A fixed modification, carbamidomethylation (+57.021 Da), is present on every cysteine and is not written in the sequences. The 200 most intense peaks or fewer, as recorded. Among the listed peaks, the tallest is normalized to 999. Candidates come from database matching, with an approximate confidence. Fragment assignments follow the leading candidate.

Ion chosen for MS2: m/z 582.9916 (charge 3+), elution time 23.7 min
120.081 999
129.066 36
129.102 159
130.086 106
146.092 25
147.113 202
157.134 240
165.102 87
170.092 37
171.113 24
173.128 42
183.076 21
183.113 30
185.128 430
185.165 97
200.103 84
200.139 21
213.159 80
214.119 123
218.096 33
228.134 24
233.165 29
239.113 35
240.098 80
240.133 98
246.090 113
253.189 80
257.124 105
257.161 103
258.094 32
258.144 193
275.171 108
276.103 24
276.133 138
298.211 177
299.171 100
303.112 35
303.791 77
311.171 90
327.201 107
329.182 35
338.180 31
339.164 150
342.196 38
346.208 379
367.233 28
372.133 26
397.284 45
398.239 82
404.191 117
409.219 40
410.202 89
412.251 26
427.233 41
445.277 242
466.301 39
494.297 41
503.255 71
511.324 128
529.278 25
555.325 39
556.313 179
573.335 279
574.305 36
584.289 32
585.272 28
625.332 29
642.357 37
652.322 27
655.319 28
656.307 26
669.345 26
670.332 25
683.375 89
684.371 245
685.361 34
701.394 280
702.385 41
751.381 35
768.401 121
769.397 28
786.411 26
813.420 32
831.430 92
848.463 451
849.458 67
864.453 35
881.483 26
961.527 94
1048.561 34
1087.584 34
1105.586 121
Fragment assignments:
120.081: immonium F
848.463: y7
185.128: b2
346.208: y3
701.394: y6
573.335: y5
684.371: y6-NH3
445.277: y4
157.134: a2
147.113: y1
258.144: y2-NH3
556.313: y5-NH3
298.211: b3
129.102: y1-H2O
276.133: int. FQ
511.324: b5
214.119: int. VN
768.401: b8-H2O
404.191: int. FQQ
246.090: int. NM
275.171: y2
327.201: int. IVN
130.086: y1-NH3
257.124: int. QQ
257.161: y2-H2O
299.171: int. QVA
185.165: int. IV-CO
831.430: y7-NH3
200.103: int. AQ
398.239: int. AIVN
213.159: int. IV
397.284: b4
494.297: b5-NH3
427.233: int. QQVA
642.357: b6
303.112: int. NMG
329.182: y3-NH3
1087.584: y10-H2O
218.096: int. NM-CO
625.332: b6-NH3
881.483: b9-H2O
786.411: b8
276.103: int. MGS
171.113: int. VA
228.134: int. QV
200.139: int. QV-CO
Candidate sequences:
  IAIVNMGSLFQQVAQK: 99%
Bonds covered: 13 of 15 | Protein: Chaperone protein Skp (skp, P0AEU9) | Location: 24-39 | Protein's organism: Escherichia coli | Neutral mass: 1745.953 Da | Order taken from the database: I1-A2, G7-S8

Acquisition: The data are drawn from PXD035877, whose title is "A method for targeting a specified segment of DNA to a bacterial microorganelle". In terms of species, the sample is from Escherichia coli. Experimental condition: strain: JW0336 (Keio collection, lacI deletion); material: affinity-purified Pdu microcompartments; treatment: L-arabinose induction; dose: 0.4% L-arabinose; time: 1 h induction; medium: M9 minimal medium with 0.2% glucose; extract: SDS-PAGE gel band tryptic digest; method: nanoLC C18, solariX XR FT-ICR, HCD MS/MS. For digestion, trypsin was used. Fragmentation by HCD.